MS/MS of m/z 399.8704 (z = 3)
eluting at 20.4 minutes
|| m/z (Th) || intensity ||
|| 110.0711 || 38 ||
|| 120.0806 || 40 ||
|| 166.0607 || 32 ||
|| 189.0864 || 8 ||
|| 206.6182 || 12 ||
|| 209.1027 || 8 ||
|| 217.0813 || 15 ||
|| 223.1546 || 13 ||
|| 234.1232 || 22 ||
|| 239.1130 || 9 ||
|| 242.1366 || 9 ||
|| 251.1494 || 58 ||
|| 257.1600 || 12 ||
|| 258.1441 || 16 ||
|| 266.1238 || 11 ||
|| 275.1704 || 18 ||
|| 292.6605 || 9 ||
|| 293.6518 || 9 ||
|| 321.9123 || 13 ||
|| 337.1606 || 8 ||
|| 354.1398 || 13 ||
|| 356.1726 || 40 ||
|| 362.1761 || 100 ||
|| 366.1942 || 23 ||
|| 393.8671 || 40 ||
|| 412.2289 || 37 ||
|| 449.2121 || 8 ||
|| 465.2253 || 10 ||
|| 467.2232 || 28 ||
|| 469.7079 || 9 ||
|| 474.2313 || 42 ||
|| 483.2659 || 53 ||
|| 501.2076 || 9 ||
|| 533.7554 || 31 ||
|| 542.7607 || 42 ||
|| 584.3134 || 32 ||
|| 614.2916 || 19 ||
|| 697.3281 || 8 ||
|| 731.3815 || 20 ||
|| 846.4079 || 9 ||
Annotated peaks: y9 3+ (362.1761); b2 (251.1494); y4 (483.2659); y8 2+ (474.2313); y9 2+ (542.7607); F immonium (120.0806); parent-H2O 3+ (393.8671); H immonium (110.0711); y3 (412.2289); y5 (584.3134); y9-H2O 2+ (533.7554); b4 (467.2232); y6 2+ (366.1942); y6 (731.3815); b5 (614.2916); y2 (275.1704); y2-NH3 (258.1441); TD internal (217.0813); a2 (223.1546); HTD internal (354.1398); y3 2+ (206.6182); y2-H2O (257.1600); HQ internal (266.1238); y8-H2O 2+ (465.2253); y4 2+ (242.1366); y5 2+ (292.6605); HTDF internal (501.2076); y7 (846.4079); HT internal (239.1130); b6-H2O (697.3281); AH internal (209.1027); AHQ internal (337.1606); TD-CO internal (189.0864); b4-H2O (449.2121)
Proposed sequence: IHTDFTAHQK 99%
Theoretical neutral mass: 1196.5938 Da
Mass error: -3.7 ppm
Share of listed intensity explained: 86%
Precursor neutral mass: 1196.589 Da
Order not shown by the fragments: Q9-K10

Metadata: Recorded for this sample: run type: standard. How were the ions fragmented? By HCD. Source: synthetic peptides.